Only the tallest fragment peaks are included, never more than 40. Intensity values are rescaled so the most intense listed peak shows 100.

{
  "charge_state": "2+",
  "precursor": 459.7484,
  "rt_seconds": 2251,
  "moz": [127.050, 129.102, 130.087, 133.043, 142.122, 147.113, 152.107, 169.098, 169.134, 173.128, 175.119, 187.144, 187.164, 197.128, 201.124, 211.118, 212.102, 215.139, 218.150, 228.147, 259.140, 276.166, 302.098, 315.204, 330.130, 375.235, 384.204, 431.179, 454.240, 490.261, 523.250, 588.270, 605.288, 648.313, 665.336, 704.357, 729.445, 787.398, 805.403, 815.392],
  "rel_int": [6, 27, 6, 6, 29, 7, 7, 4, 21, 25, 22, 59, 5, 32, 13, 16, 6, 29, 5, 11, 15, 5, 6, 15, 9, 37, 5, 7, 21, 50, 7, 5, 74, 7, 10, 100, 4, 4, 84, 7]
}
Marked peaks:
ion	m/z
int(TV-CO)	173.128
y1	175.119
a2	187.144
b2-H2O	197.128
int(TV)	201.124
b2	215.139
y2-NH3	259.140
y2	276.166
int(VDD)	330.130
y3	375.235
int(TVDD)	431.179
y4	490.261
y5	605.288
y6	704.357
y7-H2O	787.398
y7	805.403
Call: ITVDDVTR
Est. probability: 99%
PTMs: none
Molecular formula: C38H67N11O15
Calculated monoisotopic mass: 917.4818 Da
Bond coverage: 7 of 7
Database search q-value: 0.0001

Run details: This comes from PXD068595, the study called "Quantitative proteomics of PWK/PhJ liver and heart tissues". The sample material stems from Mus musculus. Study of the PWK/PhJ mouse as a model of diet-induced steatohepatitis with cardiac dysfunction. Male and female mice housed at thermoneutral or room temperature were fed chow or Western diet, and liver and heart tissues were profiled by label-free proteomics. Sample details: strain: PWK/PhJ; material: heart. Enzyme used for proteolysis: trypsin. Tandem mass spectra were obtained on Orbitrap Exploris 480 by means of HCD fragmentation.